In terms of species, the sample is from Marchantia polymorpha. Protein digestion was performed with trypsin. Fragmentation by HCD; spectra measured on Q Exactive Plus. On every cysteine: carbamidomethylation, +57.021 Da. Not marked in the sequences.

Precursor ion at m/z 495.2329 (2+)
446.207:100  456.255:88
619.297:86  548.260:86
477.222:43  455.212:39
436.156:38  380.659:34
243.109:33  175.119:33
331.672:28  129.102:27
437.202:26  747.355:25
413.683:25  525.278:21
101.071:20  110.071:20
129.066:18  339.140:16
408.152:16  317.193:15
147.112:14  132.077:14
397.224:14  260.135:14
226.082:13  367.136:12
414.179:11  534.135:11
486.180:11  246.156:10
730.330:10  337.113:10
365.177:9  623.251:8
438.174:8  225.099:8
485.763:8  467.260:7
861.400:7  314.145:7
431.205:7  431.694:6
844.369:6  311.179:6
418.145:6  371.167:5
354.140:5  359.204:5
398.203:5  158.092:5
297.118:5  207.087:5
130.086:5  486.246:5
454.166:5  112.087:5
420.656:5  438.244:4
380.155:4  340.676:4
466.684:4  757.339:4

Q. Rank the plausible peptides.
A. GANQAACAAR (99%)

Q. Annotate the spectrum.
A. 175.12: y1 +R, 246.16: y2 +A, 317.19: y3 +A, 477.22: y4 +C, 548.26: y5 +A, 619.30: y6 +A, 747.36: y7 +Q, 861.40: y8 +N, 431.21: y8++, 129.07: b2 +GA, 243.11: b3 +N, 371.17: b4 +Q, 158.09: y1-NH3, 730.33: y7-NH3, 844.37: y8-NH3, 225.10: b3-H2O, 226.08: b3-NH3, 354.14: b4-NH3, 101.07: a2, 314.15: internal ANQ, 112.09: Imm-R-NH3

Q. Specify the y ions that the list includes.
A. y1, y2, y3, y4, y5, y6, y7 and y8.